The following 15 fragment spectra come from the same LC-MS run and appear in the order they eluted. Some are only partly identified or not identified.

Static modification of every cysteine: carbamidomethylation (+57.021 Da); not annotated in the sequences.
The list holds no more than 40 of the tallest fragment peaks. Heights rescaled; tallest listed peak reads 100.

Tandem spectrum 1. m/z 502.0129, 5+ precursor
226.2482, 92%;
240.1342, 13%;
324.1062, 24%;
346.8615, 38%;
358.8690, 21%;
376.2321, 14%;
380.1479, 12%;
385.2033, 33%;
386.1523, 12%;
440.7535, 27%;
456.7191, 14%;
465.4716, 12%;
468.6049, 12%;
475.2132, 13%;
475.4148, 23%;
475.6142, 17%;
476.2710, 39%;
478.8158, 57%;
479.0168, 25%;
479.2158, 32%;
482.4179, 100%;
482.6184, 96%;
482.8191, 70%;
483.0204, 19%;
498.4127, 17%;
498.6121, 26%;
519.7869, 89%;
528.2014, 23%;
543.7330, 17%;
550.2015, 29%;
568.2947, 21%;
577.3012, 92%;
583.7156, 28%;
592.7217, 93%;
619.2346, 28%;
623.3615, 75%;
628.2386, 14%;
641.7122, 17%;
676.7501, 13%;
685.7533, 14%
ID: RS(ph)PEPHDS(ph)SEADSAEKPTHIR [low, 55%] or RS(ph)PEPHDSS(ph)EADSAEKPTHIR [low, 45%]
Precursor neutral mass: 2505.028 Da
Labelled peaks for the first candidate: 482.4179: parent-H3PO4^5; 482.6184: parent-H3PO4^5 13C; 592.7217: b10-H3PO4++; 577.3012: y10++; 519.7869: y9++; 623.3615: y5+; 482.8191: parent-H3PO4^5 13C2; 476.2710: y8++; 346.8615: y9+++; 385.2033: y10+++; 550.2015: b4+; 440.7535: y7++; 498.6121: parent-NH3^5; 324.1062: b2+; 528.2014: b9-H3PO4++; 568.2947: y10-H2O++; 483.0204: parent-H3PO4^5 13C3; 641.7122: b10++; 498.4127: parent-H2O^5; 376.2321: y6++; 628.2386: b11-H3PO4++; 685.7533: b12-H3PO4++

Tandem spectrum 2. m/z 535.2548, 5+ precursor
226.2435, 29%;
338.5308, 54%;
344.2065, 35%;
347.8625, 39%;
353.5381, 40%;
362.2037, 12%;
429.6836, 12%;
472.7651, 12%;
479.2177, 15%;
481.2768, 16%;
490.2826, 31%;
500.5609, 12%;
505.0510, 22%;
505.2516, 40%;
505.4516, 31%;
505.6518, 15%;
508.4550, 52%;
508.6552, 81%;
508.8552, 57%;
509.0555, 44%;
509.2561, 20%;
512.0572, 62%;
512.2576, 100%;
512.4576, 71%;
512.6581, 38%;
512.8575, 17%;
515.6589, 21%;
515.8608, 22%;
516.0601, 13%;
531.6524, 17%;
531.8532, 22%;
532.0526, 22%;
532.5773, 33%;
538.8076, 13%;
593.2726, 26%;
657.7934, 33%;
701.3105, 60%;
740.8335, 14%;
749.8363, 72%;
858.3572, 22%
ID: KKPTEKPS(ph)TPPSEEVVHDEDSQK [low, 40%] or KKPTEKPST(ph)PPSEEVVHDEDSQK [very low, 35%] or KKPT(ph)EKPSTPPSEEVVHDEDSQK [very low, 15%]
Precursor neutral mass: 2671.238 Da
Labelled peaks for the first candidate: 749.8363: y13++; 701.3105: y12++; 657.7934: y11++; 532.5773: y14+++; 490.2826: b9-H3PO4++; 593.2726: y10++; 531.8532: parent-NH3^5; 858.3572: y7+; 515.8608: parent-H3PO4^5 13C; 532.0526: parent-NH3^5 13C; 515.6589: parent-H3PO4^5; 531.6524: parent-H2O^5; 479.2177: y8++; 740.8335: y13-H2O++; 516.0601: parent-H3PO4^5 13C2; 538.8076: b10-H3PO4++; 429.6836: y7++; 362.2037: y3+

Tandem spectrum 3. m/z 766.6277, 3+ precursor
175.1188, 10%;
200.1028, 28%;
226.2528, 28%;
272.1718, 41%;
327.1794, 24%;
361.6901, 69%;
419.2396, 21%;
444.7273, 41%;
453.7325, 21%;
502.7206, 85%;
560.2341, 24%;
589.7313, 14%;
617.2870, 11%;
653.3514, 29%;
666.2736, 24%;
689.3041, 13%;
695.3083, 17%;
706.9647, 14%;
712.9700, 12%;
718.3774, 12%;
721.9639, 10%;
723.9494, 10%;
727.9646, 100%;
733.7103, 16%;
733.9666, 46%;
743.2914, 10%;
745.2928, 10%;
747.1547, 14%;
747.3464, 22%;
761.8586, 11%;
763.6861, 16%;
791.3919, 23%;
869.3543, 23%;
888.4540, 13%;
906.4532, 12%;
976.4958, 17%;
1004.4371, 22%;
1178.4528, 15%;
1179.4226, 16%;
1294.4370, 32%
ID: GAAASAHM(ox)SS(ph)PDDPSS(ph)PHFPR [low, 50%] or GAAAS(ph)AHM(ox)SSPDDPSS(ph)PHFPR [very low, 20%] or GAAASAHM(ox)S(ph)SPDDPSS(ph)PHFPR [very low, 10%] or GAAASAHM(ox)SS(ph)PDDPS(ph)SPHFPR [very low, 5%]
Precursor neutral mass: 2296.861 Da
Labelled peaks for the first candidate: 502.7206: y8++; 361.6901: y6-H3PO4++; 733.9666: parent-H3PO4+++; 272.1718: y2+; 1294.4370: b13+; 653.3514: y5+; 200.1028: b3+; 560.2341: y9++; 327.1794: y5++; 666.2736: y11++; 869.3543: b10-H3PO4+; 1004.4371: y8+; 419.2396: y3+; 453.7325: y8-H3PO4++; 1179.4226: b12+; 906.4532: y8-H3PO4+; 617.2870: y11-H3PO4++; 745.2928: parent-CH4SO+++; 175.1188: y1+

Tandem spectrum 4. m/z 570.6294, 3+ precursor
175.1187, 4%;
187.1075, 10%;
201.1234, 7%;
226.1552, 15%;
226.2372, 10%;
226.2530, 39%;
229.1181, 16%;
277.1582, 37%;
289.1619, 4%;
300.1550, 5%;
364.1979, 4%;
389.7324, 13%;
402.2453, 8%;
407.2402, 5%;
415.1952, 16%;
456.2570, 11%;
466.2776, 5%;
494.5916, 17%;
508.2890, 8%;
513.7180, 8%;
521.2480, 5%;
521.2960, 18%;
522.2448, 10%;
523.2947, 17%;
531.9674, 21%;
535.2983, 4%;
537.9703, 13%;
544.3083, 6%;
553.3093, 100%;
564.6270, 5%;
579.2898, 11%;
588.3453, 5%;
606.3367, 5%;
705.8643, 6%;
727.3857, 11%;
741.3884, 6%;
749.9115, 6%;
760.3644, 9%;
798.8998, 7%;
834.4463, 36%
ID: LDAPRPTT(ph)PKPPSPR [moderate, 80%] or LDAPRPT(ph)TPKPPSPR [very low, 20%]
Precursor neutral mass: 1708.866 Da
Labelled peaks for the first candidate: 553.3093: b5+; 277.1582: b5++; 834.4463: b8-H3PO4+; 494.5916: y13+++; 229.1181: b2+; 226.1552: int PK; 389.7324: y7++; 537.9703: parent-H3PO4+++; 456.2570: y4+; 579.2898: b10++; 522.2448: y9-NH3++; 201.1234: a2+; 798.8998: y14++; 741.3884: y13++; 749.9115: y14-H3PO4++; 705.8643: y12++; 564.6270: parent-H2O+++; 300.1550: b3+; 535.2983: b5-H2O+; 175.1187: y1+

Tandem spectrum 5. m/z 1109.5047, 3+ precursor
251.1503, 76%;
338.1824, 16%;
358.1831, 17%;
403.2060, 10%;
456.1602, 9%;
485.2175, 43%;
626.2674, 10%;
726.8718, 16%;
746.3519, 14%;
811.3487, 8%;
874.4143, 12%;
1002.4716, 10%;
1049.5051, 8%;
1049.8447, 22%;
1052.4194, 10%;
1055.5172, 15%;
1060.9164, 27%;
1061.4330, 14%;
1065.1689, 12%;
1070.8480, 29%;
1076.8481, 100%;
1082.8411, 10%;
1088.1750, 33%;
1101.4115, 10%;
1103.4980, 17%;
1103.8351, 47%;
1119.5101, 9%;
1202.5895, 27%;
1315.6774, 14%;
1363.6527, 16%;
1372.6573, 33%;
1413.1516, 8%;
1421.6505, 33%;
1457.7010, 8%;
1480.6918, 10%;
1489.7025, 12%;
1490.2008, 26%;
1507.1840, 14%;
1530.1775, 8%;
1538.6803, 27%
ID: HISM(ox)PPVQQSSS(ph)QQQDHLLSQQSQQNNR [very low, 30%] or HISM(ox)PPVQQSS(ph)SQQQDHLLSQQSQQNNR [very low, 30%] or HISM(ox)PPVQQS(ph)SSQQQDHLLSQQSQQNNR [very low, 25%]
Precursor neutral mass: 3325.492 Da
Labelled peaks for the first candidate: 1076.8481: parent-H3PO4+++; 251.1503: b2+; 1103.8351: parent-NH3+++; 485.2175: b4+; 1088.1750: parent-CH4SO+++; 1372.6573: y24-H3PO4++; 1421.6505: y24++; 1538.6803: y26++; 1202.5895: y10+; 1490.2008: y26-H3PO4++ 13C; 1103.4980: y18++; 338.1824: b3+; 726.8718: y12++; 746.3519: y6+; 1315.6774: y11+; 1489.7025: y26-H3PO4++; 874.4143: y7+; 403.2060: y3+; 1002.4716: y8+; 1119.5101: b19++; 1530.1775: y26-NH3++; 1413.1516: y24-NH3++

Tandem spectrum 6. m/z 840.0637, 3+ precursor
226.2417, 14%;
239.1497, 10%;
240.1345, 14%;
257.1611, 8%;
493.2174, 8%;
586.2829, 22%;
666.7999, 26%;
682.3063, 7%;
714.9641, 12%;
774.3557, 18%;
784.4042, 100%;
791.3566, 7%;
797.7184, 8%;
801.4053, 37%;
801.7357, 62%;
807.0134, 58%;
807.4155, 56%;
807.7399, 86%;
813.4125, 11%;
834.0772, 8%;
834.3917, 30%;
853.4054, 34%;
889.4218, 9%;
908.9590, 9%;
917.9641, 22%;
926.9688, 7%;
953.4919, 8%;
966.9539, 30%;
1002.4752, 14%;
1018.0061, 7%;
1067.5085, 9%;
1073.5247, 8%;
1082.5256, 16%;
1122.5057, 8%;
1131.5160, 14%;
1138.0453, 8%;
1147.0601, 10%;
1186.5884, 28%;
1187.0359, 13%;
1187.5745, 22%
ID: KQEEAPST(ph)PQRPLSPLGEACSR [moderate, 65%] or KQEEAPS(ph)TPQRPLSPLGEACSR [very low, 25%]
Precursor neutral mass: 2517.169 Da
Labelled peaks for the first candidate: 784.4042: y14++; 853.4054: b8-H3PO4+; 834.3917: parent-NH3+++; 966.9539: y17++; 1186.5884: y11+; 666.7999: b11++; 586.2829: b5+; 917.9641: y17-H3PO4++; 774.3557: y7-H2O+; 1082.5256: y20-H3PO4++; 1002.4752: y18++; 1131.5160: y20++; 240.1345: b2-NH3+; 1187.0359: y21-NH3++; 239.1497: b2-H2O+; 889.4218: y8+; 953.4919: y18-H3PO4++; 493.2174: y4+; 257.1611: b2+; 1122.5057: y20-H2O++; 1018.0061: y19-H3PO4++

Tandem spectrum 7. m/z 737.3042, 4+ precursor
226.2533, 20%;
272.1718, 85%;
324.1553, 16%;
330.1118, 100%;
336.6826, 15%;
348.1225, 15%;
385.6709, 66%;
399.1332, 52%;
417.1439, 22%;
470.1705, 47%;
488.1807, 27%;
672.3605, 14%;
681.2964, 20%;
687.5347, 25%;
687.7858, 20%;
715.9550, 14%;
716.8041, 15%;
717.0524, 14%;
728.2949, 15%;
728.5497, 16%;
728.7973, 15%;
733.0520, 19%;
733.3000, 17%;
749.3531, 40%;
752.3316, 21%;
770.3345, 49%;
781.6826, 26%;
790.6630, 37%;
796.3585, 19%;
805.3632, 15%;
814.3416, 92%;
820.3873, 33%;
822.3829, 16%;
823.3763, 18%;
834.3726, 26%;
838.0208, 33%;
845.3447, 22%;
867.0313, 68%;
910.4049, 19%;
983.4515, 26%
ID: EAM(ox)SAASDGNHVAPPELMGQS(ph)PPHS(ph)PR [high, 85%]
Theoretical neutral mass: 2945.1875 Da
Explained intensity: 58%
Precursor neutral mass: 2945.188 Da
Labelled peaks: 330.1118: b3-H2O+; 814.3416: y22+++; 272.1718: y2+; 867.0313: y24+++; 385.6709: y6++; 770.3345: y6+; 790.6630: y21+++; 838.0208: y23+++; 488.1807: b5-H2O+; 845.3447: y14++; 417.1439: b4-H2O+; 796.3585: y14-H3PO4++; 733.0520: parent-NH3++++; 733.3000: parent-NH3++++ 13C; 324.1553: int PPE; 336.6826: y6-H3PO4++; 348.1225: b3+; 672.3605: y6-H3PO4+

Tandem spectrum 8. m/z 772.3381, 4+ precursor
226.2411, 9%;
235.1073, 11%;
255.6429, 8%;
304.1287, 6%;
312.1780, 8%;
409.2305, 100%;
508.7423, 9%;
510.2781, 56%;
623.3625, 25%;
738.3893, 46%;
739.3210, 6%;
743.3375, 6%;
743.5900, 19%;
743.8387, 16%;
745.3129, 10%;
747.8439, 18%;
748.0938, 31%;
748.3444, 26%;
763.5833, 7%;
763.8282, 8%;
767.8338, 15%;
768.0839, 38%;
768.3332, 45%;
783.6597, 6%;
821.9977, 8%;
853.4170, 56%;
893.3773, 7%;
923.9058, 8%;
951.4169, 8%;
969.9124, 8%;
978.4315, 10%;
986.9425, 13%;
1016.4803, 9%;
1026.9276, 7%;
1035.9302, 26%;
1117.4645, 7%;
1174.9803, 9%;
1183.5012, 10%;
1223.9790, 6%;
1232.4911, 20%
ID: FSS(ph)LEKPQFDHQNSSGSNYDDLTPHR [very low, 30%] or FSSLEKPQFDHQNS(ph)SGSNYDDLTPHR [very low, 20%] or FSSLEKPQFDHQNSS(ph)GSNYDDLTPHR [very low, 20%] or FSSLEKPQFDHQNSSGS(ph)NYDDLTPHR [very low, 10%]
Precursor neutral mass: 3085.323 Da
Labelled peaks for the first candidate: 409.2305: y3+; 510.2781: y4+; 853.4170: y7+; 738.3893: y6+; 768.3332: parent-NH3++++ 13C; 768.0839: parent-NH3++++; 748.0938: parent-H3PO4++++ 13C; 748.3444: parent-H3PO4++++ 13C2; 1035.9302: b18++; 623.3625: y5+; 1232.4911: b21++; 747.8439: parent-H3PO4++++; 767.8338: parent-H2O++++; 986.9425: b18-H3PO4++; 235.1073: b2+; 745.3129: b19+++; 1183.5012: b21-H3PO4++; 1174.9803: b20++; 1016.4803: y8+; 508.7423: y8++; 255.6429: y4++; 951.4169: y24+++; 969.9124: b17-H2O++; 312.1780: y2+; 821.9977: b21+++; 893.3773: b23+++; 1117.4645: b19++; 1026.9276: b18-H2O++; 304.1287: b3-H3PO4+; 783.6597: b20+++; 1223.9790: b21-NH3++

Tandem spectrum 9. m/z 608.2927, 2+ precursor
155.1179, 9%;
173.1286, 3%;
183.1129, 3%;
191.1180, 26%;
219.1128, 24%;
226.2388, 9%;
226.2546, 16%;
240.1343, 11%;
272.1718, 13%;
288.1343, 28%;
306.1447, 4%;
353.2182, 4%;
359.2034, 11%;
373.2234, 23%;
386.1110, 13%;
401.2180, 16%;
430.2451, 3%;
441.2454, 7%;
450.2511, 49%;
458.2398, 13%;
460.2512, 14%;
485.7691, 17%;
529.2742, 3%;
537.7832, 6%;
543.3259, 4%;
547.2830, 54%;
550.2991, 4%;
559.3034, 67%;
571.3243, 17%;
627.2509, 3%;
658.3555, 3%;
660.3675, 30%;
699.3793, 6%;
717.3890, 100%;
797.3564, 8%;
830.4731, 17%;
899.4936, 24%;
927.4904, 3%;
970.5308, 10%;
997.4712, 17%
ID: FAS(ph)LGLSTSPR [very high, 99%]
Theoretical neutral mass: 1214.5697 Da
Explained intensity: 83%
Precursor neutral mass: 1214.571 Da
Labelled peaks: 717.3890: y7+; 559.3034: parent-H3PO4++; 547.2830: y5+; 450.2511: y9-H3PO4++; 660.3675: y6+; 288.1343: b3-H3PO4+; 191.1180: a2+; 219.1128: b2+; 899.4936: y9-H3PO4+; 485.7691: y10-H3PO4++; 571.3243: b6-H3PO4+; 997.4712: y9+; 830.4731: y8+; 401.2180: b4-H3PO4+; 460.2512: y4+; 272.1718: y2+; 386.1110: b3+; 458.2398: b5-H3PO4+; 359.2034: y3+; 970.5308: y10-H3PO4+; 699.3793: y7-H2O+; 658.3555: b7-H3PO4+; 529.2742: y5-H2O+

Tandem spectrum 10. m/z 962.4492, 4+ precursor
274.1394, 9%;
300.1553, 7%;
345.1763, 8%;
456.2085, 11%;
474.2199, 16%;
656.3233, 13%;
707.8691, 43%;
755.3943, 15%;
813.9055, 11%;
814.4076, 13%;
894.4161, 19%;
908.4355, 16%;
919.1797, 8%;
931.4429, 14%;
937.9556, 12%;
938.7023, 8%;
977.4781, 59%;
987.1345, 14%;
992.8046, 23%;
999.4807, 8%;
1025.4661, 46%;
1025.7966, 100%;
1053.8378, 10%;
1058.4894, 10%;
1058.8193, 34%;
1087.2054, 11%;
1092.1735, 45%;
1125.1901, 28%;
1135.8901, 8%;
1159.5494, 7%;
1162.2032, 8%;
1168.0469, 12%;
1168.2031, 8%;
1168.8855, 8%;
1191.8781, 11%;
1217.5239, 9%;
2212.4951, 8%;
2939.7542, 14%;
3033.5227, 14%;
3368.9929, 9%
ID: SSVAEVTVPSS(ph)PYKHEDPTEPDSREEESPALGAIR [low, 60%] or SSVAEVTVPS(ph)SPYKHEDPTEPDSREEESPALGAIR [very low, 10%] or SSVAEVT(ph)VPSSPYKHEDPTEPDSREEESPALGAIR [very low, 10%] or SSVAEVTVPSSPY(ph)KHEDPTEPDSREEESPALGAIR [very low, 10%]
Precursor neutral mass: 3845.768 Da
Labelled peaks for the first candidate: 1025.7966: y27+++ 13C; 977.4781: y18++; 1025.4661: y27+++; 1092.1735: y29+++; 707.8691: y13++; 1058.8193: y28+++ 13C; 1125.1901: y30+++; 474.2199: b5+; 908.4355: y24+++; 755.3943: b8-H2O+; 656.3233: b7-H2O+; 814.4076: y15++ 13C; 937.9556: parent-H3PO4++++; 1168.0469: y21++; 1191.8781: y32+++; 813.9055: y15++; 456.2085: b5-H2O+; 1058.4894: y28+++; 274.1394: b3+; 345.1763: b4+; 1168.2031: y31+++; 300.1553: int VAE

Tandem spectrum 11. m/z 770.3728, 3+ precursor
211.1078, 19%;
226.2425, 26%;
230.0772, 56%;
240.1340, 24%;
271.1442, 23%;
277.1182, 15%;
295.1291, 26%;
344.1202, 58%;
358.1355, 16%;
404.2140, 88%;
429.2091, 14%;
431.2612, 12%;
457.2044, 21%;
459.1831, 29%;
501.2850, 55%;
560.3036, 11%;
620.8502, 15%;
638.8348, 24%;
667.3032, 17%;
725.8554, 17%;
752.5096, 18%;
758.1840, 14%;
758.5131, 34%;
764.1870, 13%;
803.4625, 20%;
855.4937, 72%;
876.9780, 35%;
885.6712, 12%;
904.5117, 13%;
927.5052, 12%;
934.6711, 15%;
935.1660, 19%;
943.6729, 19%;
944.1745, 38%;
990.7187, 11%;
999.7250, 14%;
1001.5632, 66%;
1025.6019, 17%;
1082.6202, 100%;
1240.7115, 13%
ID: DNQTPTQSVVS(ph)APTSTLQNLK [moderate, 70%] or DNQTPTQS(ph)VVSAPTSTLQNLK [very low, 15%]
Precursor neutral mass: 2308.097 Da
Labelled peaks for the first candidate: 1001.5632: y9+; 230.0772: b2+; 501.2850: y9++; 876.9780: y17-H3PO4++; 459.1831: b4+; 803.4625: y7+; 358.1355: b3+; 620.8502: y12-H3PO4++; 904.5117: y8+; 927.5052: y18-H3PO4++

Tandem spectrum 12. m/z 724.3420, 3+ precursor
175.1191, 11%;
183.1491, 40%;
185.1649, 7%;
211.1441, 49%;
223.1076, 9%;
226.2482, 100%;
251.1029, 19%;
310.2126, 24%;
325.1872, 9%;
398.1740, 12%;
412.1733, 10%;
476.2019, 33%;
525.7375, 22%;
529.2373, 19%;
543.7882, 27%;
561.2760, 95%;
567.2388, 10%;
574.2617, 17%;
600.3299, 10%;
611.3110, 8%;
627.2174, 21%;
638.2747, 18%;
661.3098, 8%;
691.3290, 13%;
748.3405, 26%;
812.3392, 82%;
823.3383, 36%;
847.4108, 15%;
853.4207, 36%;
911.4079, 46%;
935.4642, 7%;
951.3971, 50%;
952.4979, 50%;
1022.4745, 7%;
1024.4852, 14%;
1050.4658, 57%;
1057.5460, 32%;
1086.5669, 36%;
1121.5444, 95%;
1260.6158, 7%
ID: Y(ph)PQSAPVQVPLVSSAM(ox)MNR [low, 40%] or YPQS(ph)APVQVPLVSSAMM(ox)NR [very low, 30%] or YPQS(ph)APVQVPLVSSAM(ox)MNR [very low, 25%]
Precursor neutral mass: 2170.004 Da
Labelled peaks for the first candidate: 561.2760: y10++; 1121.5444: y10+; 812.3392: y7+; 1050.4658: b9+; 951.3971: b8+; 211.1441: int PL; 911.4079: y8+; 183.1491: int PL-CO; 823.3383: b7+; 1057.5460: y10-CH4SO+; 748.3405: y7-CH4SO+; 310.2126: int VPL; 627.2174: b5+; 638.2747: y5+; 847.4108: y8-CH4SO+; 1024.4852: y9+; 175.1191: y1+; 567.2388: y4+; 325.1872: int PVQ; 661.3098: y6-CH4SO+; 1022.4745: a9+

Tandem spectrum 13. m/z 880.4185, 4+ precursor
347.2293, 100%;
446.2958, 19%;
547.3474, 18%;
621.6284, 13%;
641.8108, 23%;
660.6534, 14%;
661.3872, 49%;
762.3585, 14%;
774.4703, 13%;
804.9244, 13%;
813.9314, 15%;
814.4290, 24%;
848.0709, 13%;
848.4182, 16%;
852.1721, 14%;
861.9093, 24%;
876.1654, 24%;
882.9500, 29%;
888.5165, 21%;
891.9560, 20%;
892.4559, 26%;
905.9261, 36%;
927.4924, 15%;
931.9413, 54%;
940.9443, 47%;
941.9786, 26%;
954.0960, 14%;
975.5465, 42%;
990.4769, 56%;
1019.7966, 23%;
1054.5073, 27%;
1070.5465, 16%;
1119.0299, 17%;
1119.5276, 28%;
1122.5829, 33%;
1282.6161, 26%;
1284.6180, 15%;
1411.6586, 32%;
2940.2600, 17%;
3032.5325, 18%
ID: SS(ph)PPPEKPTAHLSLAESAVQECM(ox)SNINTVISK [low, 50%] or SSPPPEKPTAHLS(ph)LAESAVQECM(ox)SNINTVISK [very low, 25%] or SSPPPEKPT(ph)AHLSLAESAVQECM(ox)SNINTVISK [very low, 10%] or S(ph)SPPPEKPTAHLSLAESAVQECM(ox)SNINTVISK [very low, 5%]
Precursor neutral mass: 3517.645 Da
Labelled peaks for the first candidate: 347.2293: y3+; 990.4769: b19++; 931.9413: b18-H2O++; 661.3872: y6+; 940.9443: b18++; 975.5465: y9+; 1122.5829: y10+; 1411.6586: y12+; 1119.5276: b21++ 13C; 1054.5073: b20++; 892.4559: b18-H3PO4++ 13C; 1282.6161: y11+; 861.9093: b16++; 876.1654: parent-NH3++++; 641.8108: y11++; 888.5165: y8+; 891.9560: b18-H3PO4++; 446.2958: y4+; 547.3474: y5+; 1119.0299: b21++; 660.6534: b19+++; 774.4703: y7+

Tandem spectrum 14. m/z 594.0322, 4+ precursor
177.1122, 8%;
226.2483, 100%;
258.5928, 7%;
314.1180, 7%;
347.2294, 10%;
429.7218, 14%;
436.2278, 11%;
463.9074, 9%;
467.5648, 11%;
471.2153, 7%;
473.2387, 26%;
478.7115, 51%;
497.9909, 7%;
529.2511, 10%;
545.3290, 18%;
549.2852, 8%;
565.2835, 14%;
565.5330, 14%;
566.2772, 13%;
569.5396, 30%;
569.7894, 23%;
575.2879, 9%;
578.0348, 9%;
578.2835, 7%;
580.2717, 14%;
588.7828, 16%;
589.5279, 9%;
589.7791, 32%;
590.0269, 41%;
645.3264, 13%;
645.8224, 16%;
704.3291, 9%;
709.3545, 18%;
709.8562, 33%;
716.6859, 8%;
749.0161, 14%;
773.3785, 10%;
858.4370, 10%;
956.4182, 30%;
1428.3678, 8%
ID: KFDWDHPLHLQPM(ox)S(ph)PTTVK [high, 90%]
Theoretical neutral mass: 2372.1025 Da
Explained intensity: 57%
Precursor neutral mass: 2372.100 Da
Labelled peaks: 478.7115: y8++; 590.0269: parent-NH3++++ 13C; 589.7791: parent-NH3++++; 956.4182: y8+; 569.5396: parent-H3PO4++++; 473.2387: b11+++; 569.7894: parent-H3PO4++++ 13C; 545.3290: y5+; 709.3545: b11++; 588.7828: b9++; 645.8224: b10++ 13C; 580.2717: b9-NH3++; 749.0161: y18+++; 429.7218: y8-H3PO4++; 645.3264: b10++; 347.2294: y3+; 858.4370: y8-H3PO4+; 578.0348: parent-CH4SO++++; 589.5279: parent-H2O++++; 578.2835: parent-CH4SO++++ 13C

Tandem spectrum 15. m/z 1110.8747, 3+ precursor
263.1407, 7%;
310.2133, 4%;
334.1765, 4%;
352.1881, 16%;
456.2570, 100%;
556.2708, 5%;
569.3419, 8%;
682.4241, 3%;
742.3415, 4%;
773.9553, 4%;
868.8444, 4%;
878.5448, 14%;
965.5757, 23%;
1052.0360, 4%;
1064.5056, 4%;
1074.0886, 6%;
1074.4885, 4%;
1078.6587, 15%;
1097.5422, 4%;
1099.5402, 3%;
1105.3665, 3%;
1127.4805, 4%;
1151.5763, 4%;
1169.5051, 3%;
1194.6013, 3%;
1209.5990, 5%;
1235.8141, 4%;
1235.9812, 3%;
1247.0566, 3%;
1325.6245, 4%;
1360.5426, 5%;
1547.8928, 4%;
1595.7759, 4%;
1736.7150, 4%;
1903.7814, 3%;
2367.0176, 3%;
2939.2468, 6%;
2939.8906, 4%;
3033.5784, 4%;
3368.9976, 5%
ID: SQSGPVDATTSSSPLSDS(ph)PSGNLISPVLIPPSR [very low, 30%] or SQSGPVDATTSSS(ph)PLSDSPSGNLISPVLIPPSR [very low, 30%] or SQSGPVDATTSS(ph)SPLSDSPSGNLISPVLIPPSR [very low, 5%] or SQSGPVDATTSSSPLS(ph)DSPSGNLISPVLIPPSR [very low, 5%]
Precursor neutral mass: 3329.602 Da
Labelled peaks for the first candidate: 456.2570: y4+; 965.5757: y9+; 1078.6587: y10+; 878.5448: y8+; 569.3419: y5+; 556.2708: b6+; 310.2133: int PVL; 742.3415: b8+; 773.9553: y15++; 682.4241: y6+

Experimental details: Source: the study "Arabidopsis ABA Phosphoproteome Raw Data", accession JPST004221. Sampled organism(s): Arabidopsis thaliana. Recorded for this sample: strain: Col-0; genotype: wild type; material: root; treatment: abscisic acid (ABA); dose: 50 µM; time: 0 min; extract: phosphopeptide enrichment (HAMMOC). Proteolysis: trypsin. Which instrument and fragmentation? Q Exactive and HCD.